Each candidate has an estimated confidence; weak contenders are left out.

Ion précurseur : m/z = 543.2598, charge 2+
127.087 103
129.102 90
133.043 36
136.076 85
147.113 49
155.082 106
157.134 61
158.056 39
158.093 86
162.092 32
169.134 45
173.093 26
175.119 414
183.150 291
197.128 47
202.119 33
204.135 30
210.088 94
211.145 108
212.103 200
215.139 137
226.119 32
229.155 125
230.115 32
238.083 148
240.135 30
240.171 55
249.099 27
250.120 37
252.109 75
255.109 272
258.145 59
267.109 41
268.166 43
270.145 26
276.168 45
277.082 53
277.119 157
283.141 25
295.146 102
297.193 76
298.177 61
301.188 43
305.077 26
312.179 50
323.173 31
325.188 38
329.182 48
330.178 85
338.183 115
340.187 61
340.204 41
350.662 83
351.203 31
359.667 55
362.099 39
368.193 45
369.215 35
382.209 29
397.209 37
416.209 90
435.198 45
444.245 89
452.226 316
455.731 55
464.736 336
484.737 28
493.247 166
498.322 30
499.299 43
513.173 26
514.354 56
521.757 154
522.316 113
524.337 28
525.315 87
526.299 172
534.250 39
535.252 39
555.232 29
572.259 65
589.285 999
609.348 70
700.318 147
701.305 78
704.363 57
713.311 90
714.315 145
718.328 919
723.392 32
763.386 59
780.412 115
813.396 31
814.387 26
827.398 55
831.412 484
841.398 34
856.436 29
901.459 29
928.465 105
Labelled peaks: y1+ +R at 175.119, y2+ +Y at 338.183, y3+ +N at 452.226, y4+ +H at 589.285, y4++ at 295.146, y5+ +E at 718.328, y5++ at 359.667, y6+ +L at 831.412, y6++ at 416.209, y7+ +P at 928.465, y7++ at 464.736, y8++ +G at 493.247, b2+ +(carb)-GG at 158.056, b3+ +P at 255.109, b4+ +L at 368.193, y1-NH3+ at 158.093, y3-NH3+ at 435.198, y4-NH3+ at 572.259, y5-H2O+ at 700.318, y5-NH3+ at 701.305, y5-H2O++ at 350.662, y6-H2O+ at 813.396, y6-NH3+ at 814.387, y7-H2O++ at 455.731, y8-NH3++ at 484.737, precursor-H2O++ at 534.250, internal GP-CO at 127.087, internal GP at 155.082, internal PL-CO at 183.150, internal PL at 211.145, internal EH-H2O at 249.099, internal HN at 252.109, internal EH at 267.109, internal GPL at 268.166, internal PLE at 340.187, internal GPLE at 397.209, immonium Y at 136.076
Plausible peptides:
1. (carb)-GGPLEHNYR | 0.99
Modifications: carbamylation on the N-terminus
Chemical formula: C46H68N16O15
Calculated mass: 1084.5050 Da
Mass error: +0.0 ppm
Share of listed intensity explained: 61%
Bonds covered: 8 of 8
Source protein: Carbonic anhydrase 5B, mitochondrial (CA5B, Q9Y2D0)
Position in protein: 117-125
Measured neutral mass: 1084.505 Da

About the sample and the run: This sample is of Homo sapiens origin. The sample: clinical group: histologically normal; time: adult; material: CD4+ T cells; extract: basic reversed-phase peptide fractionation; method: basic reversed-phase fractionation, LTQ Orbitrap Elite; fraction: 23. Proteins were cut into peptides with trypsin. Fragmentation | HCD.